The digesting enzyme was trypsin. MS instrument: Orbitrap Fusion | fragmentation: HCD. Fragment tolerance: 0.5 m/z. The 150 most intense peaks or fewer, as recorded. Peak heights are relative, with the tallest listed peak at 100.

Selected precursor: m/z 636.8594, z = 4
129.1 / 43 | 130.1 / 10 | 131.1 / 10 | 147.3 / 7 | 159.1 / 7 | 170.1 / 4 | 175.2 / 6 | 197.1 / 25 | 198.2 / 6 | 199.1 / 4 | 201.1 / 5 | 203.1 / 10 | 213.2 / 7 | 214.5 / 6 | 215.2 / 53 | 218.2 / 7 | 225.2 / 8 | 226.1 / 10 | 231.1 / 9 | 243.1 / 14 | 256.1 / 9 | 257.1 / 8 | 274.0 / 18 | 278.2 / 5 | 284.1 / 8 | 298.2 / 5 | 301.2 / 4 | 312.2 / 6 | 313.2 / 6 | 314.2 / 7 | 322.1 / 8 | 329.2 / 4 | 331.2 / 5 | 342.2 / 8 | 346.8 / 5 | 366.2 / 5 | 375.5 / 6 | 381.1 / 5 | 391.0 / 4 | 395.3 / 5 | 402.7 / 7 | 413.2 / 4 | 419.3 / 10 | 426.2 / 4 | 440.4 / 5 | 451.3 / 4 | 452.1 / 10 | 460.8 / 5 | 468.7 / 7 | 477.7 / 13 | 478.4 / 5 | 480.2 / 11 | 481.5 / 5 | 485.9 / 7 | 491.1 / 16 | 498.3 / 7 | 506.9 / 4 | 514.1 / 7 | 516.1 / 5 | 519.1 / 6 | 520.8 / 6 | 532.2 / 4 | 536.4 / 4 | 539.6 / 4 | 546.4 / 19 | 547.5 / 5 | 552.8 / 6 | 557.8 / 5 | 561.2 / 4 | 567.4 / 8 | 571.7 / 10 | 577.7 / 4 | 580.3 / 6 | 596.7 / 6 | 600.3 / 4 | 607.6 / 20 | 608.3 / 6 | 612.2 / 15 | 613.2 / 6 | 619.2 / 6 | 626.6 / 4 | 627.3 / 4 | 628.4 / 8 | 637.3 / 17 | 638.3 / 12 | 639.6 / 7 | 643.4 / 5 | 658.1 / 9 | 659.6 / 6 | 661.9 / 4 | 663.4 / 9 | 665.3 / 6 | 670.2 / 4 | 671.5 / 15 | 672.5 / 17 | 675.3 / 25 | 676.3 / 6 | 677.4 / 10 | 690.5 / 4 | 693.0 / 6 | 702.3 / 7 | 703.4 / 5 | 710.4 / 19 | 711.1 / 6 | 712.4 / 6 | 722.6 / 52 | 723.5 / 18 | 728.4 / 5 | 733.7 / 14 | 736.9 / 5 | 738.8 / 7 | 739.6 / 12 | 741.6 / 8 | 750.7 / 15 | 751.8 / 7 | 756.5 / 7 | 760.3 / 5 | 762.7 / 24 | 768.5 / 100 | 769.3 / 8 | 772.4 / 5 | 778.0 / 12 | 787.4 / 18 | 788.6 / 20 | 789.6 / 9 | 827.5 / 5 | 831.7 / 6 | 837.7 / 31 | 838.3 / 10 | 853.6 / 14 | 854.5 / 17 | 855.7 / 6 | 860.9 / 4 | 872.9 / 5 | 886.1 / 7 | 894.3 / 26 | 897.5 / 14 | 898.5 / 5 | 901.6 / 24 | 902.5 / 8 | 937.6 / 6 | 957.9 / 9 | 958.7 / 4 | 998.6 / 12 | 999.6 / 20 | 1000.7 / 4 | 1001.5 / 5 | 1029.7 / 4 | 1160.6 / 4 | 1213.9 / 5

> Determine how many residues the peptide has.
Residues: 23.

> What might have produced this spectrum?
EISSVNKITETEALKLIEQSLAK
Confidence in the match: almost certain, 99%

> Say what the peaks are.
- y21^3, 768.5
- a2, 215.2
- y13^2, 722.6
- y1-H2O, 129.1
- y15^2, 837.7
- y16^2, 894.3
- y6, 675.3
- y8, 901.6
- y11^2, 607.6
- y7, 788.6
- y5, 546.4
- y14^2, 787.4
- y5^2, 274.0
- b8-NH3, 854.5
- b2, 243.1
- b8-H2O, 853.6
- y18^3, 677.4
- y7 isotope, 789.6
- y8 isotope, 902.5
- y2, 218.2
- y1, 147.3
- y6 isotope, 676.3
- b8-NH3 isotope, 855.7
- y11, 1213.9
- y5 isotope, 547.5
- y9, 1029.7

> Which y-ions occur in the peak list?
y1, y2, y5, y6, y7, y8, y9, y11, y13, y14, y15, y16, y18 and y21.

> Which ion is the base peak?
Assignment for m/z 768.5: y21^3, i.e. the last 21 residues (SSVNKITETEALKLIEQSLAK), charge 3+.

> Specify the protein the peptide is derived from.
CarD family transcriptional regulator (BK022_12415, A0A1S1P0B5), residues 150 to 172.

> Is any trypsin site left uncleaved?
n = 2; after K7 and K15.